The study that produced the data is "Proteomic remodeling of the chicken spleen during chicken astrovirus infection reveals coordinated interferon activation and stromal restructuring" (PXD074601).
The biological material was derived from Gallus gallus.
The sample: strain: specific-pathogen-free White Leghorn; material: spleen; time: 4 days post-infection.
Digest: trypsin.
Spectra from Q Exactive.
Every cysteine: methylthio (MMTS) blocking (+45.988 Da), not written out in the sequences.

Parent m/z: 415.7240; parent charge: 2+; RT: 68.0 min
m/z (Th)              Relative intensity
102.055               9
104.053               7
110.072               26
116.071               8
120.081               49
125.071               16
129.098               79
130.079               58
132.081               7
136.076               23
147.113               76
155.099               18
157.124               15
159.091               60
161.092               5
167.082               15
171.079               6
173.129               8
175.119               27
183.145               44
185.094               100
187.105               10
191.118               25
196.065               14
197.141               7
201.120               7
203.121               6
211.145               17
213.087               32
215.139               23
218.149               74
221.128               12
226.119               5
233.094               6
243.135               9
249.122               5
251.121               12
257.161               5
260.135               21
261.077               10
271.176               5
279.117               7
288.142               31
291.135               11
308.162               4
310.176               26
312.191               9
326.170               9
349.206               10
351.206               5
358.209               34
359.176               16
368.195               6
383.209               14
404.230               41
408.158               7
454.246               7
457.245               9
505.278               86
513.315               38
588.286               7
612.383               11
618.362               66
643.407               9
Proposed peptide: DPLTWAK, high, 99%
Modifications: none | Chemical formula: C39H59N9O11 | Calculated mass: 829.4334 Da | Error: +0.1 ppm | Explained intensity: 46% | Cleavages seen: 6 of 6 | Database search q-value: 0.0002 | Protein: Carboxylic ester hydrolase (CEL, A0A8V1ALS7) | Position in protein: 268-274 | Stretches of unproven order: none
Ion assignments: 185.094: a2+, 505.278: y4+, 147.113: y1+, 218.149: y2+, 618.362: y5+, 159.091: immonium W, 404.230: y3+, 358.209: y6++, 213.087: b2+, 215.139: internal-LT, 211.145: internal-PL, 349.206: y6-H2O++, 326.170: b3+, 312.191: internal-PLT, 201.120: y2-NH3+, 308.162: b3-H2O+